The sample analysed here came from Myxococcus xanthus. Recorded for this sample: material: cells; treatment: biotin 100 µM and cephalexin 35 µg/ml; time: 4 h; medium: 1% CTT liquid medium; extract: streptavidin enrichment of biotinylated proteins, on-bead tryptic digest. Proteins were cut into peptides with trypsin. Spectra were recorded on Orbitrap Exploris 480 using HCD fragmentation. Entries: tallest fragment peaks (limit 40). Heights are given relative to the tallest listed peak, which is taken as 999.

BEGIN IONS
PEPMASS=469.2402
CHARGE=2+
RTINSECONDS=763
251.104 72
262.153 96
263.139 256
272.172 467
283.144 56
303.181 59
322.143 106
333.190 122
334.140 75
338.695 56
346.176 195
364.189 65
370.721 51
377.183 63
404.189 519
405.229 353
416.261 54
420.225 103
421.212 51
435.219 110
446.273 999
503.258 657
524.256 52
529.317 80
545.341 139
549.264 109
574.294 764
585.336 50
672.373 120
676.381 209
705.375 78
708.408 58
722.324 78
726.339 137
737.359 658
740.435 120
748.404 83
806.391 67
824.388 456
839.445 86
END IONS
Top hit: LSYAVGDGR [99%]
PTMs: none; Chemical formula: C40H64N12O14; Precursor error: -0.7 ppm; Intensity explained: 44%; Backbone bonds with an ion: 5 of 8; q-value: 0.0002
Annotation:
251.104 int SY
346.176 b3-H2O
364.189 b3
404.189 y4
435.219 b4
503.258 y5
574.294 y6
737.359 y7
824.388 y8